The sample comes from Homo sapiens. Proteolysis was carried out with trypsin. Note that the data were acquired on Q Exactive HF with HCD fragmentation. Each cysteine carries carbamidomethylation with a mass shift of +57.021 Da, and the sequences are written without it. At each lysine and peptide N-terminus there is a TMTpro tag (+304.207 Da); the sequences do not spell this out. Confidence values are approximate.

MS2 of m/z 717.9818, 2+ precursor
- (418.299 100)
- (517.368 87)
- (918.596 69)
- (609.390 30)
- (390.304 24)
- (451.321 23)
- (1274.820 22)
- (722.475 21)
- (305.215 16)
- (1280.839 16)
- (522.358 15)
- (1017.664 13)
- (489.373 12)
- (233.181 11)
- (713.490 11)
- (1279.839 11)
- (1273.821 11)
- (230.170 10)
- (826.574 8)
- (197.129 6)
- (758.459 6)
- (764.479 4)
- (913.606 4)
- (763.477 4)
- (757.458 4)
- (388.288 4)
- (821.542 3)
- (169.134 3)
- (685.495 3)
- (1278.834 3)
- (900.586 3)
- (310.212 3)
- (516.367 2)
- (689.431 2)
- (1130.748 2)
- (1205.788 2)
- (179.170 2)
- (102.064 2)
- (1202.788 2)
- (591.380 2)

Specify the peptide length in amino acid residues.
Residue count: 8.

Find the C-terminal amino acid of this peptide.
K = lysine.

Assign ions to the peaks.
451.32: y1; 522.36: y2; 609.39: y3; 722.48: y4; 821.54: y5; 918.60: y6; 1017.66: y7; 418.30: b1; 517.37: b2; 713.49: b4; 826.57: b5; 913.61: b6; 591.38: y3-H2O; 900.59: y6-H2O; 390.30: a1; 489.37: a2; 685.50: a4; 169.13: int VP-CO; 197.13: int VP; 310.21: int PVL; 305.22: cleaved tag

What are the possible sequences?
LVPVLSAK
Reliability: confident, 99%

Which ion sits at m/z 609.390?
The identity of the m/z 609.390 peak is y3: the last 3 residues (SAK), charge 1+.

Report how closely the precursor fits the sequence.
Computed m/z 717.9806, giving +1.6 ppm error.